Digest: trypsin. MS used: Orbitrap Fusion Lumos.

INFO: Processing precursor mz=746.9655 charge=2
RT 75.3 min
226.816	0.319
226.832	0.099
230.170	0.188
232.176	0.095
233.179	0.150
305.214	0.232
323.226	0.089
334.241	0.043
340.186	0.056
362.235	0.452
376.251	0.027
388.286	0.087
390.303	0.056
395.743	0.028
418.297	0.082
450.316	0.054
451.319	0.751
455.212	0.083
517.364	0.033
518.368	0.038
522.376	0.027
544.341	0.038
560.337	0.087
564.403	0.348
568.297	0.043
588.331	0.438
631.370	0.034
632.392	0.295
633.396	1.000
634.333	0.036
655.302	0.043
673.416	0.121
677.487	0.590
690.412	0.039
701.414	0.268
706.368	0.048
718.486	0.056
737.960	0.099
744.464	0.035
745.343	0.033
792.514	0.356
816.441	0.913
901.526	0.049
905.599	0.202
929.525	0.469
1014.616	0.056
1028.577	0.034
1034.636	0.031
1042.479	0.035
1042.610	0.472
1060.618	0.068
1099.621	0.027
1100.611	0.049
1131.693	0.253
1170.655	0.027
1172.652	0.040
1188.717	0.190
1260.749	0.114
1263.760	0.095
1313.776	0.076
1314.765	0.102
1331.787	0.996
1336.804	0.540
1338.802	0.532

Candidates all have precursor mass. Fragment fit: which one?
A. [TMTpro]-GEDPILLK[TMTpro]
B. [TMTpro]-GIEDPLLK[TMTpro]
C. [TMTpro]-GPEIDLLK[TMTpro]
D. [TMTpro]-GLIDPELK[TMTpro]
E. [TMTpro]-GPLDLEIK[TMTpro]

Option: C; peptide: [TMTpro]-GPEIDLLK[TMTpro].

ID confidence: 0.99
Labelled peaks:
305.214,whole tag
334.241,a1+
340.186,internal PEI
362.235,b1+
451.319,y1+
455.212,internal PEID
560.337,a3+
564.403,y2+
568.297,internal PEIDL
588.331,b3+
673.416,a4+
677.487,y3+
701.414,b4+
737.960,precursor-H2O++
792.514,y4+
816.441,b5+
901.526,a6+
905.599,y5+
929.525,b6+
1014.616,a7+
1034.636,y6+
1042.610,b7+
1131.693,y7+